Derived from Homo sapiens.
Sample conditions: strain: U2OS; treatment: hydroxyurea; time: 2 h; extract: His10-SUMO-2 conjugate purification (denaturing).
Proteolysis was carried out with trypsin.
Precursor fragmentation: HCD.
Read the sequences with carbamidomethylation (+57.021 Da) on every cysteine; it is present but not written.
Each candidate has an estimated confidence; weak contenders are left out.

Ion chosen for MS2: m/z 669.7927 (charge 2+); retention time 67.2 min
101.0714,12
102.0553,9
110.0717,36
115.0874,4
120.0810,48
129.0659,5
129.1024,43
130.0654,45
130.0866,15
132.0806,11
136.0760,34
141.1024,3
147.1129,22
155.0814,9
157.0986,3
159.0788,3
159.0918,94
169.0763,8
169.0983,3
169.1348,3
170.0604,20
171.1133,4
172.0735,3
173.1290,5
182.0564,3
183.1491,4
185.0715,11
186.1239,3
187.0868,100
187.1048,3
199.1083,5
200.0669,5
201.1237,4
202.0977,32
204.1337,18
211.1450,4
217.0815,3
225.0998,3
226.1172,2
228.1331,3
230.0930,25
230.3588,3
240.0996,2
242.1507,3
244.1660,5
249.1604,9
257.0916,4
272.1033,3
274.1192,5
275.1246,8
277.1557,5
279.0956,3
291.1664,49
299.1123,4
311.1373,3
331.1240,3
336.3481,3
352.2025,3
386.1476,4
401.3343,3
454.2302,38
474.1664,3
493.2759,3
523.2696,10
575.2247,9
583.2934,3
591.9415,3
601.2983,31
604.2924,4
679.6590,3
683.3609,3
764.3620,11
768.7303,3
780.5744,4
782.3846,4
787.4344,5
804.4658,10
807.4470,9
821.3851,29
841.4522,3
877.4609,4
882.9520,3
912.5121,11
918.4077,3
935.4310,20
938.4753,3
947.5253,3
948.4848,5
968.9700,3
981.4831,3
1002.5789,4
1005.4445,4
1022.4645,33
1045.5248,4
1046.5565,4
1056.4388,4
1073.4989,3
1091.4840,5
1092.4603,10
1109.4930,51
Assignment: [Carbamyl]-WSSNGYFYSGK (prob. 99%)
Modifications: carbamylation on the N-terminus
Elemental formula: C62H79N15O19
Mass error: +2.4 ppm
Backbone bonds with an ion: 10 of 10
From protein: TP53-binding protein 1 (TP53BP1, Q12888)
Residues: 1495-1505
Taxon: Homo sapiens
Residues whose order the peaks leave open: none
Annotated peaks: 147.1129 = y1 +K, 204.1337 = y2 +G, 291.1664 = y3 +S, 454.2302 = y4 +Y, 601.2983 = y5 +F, 764.3620 = y6 +Y, 821.3851 = y7 +G, 935.4310 = y8 +N, 1022.4645 = y9 +S, 1109.4930 = y10 +S, 230.0930 = b1 +[Carbamyl]-W, 575.2247 = b5, 129.1024 = y1-H2O, 130.0866 = y1-NH3, 186.1239 = y2-H2O, 583.2934 = y5-H2O, 918.4077 = y8-NH3, 1091.4840 = y10-H2O, 1092.4603 = y10-NH3, 299.1123 = b2-H2O, 386.1476 = b3-H2O, 202.0977 = a1, 172.0735 = internal NG, 311.1373 = internal YF, 120.0810 = imm F, 136.0760 = imm Y, 159.0918 = imm W